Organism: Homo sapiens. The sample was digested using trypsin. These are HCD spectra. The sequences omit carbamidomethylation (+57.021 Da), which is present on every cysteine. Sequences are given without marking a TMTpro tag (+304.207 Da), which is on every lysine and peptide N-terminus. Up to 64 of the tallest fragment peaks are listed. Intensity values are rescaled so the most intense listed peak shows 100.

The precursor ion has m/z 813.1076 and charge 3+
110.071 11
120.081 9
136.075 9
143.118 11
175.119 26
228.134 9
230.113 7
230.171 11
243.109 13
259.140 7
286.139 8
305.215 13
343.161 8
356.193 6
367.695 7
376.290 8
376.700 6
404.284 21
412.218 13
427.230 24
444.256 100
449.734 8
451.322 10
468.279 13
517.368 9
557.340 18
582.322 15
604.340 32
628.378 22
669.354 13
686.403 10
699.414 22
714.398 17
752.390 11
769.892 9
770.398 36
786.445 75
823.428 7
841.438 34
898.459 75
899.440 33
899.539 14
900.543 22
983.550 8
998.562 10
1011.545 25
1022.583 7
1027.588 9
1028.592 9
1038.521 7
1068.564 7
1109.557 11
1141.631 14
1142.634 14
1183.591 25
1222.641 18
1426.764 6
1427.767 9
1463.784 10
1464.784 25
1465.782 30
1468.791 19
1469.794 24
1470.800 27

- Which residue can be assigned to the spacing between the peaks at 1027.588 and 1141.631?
  The peaks are 114.043 apart, matching asparagine (N) with residue mass 114.043.

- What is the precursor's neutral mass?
  The neutral mass is 2436.301 Da, from (m/z − 1.00728) × 3.

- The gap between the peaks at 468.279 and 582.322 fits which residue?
  The difference is 114.043, which corresponds to asparagine (N), residue mass 114.043.

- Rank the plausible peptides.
  YNSTAGIGDLNQLSAAIPATR
Reliability: 0.99

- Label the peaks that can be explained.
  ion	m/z
imm. Y	136.075
y1+	175.119
int LN	228.134
int TAG	230.113
int NQ	243.109
y2-NH3+	259.140
int IGD	286.139
cleaved tag	305.215
int DLN	343.161
int LNQ	356.193
y4-NH3+	427.230
y4+	444.256
b1+	468.279
y5+	557.340
b2+	582.322
y6+	628.378
b3+	669.354
y7+	699.414
b4-H2O+	752.390
b4+	770.398
y8+	786.445
b5-H2O+	823.428
b5+	841.438
b6+	898.459
a7+	983.550
b7+	1011.545
y10+	1027.588
y10+ 13C	1028.592
b8+	1068.564
y11+	1141.631
y11+ 13C	1142.634
b9+	1183.591
y14+	1426.764
y14+ 13C	1427.767

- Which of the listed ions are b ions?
  b1, b2, b3, b4, b5, b6, b7, b8 and b9.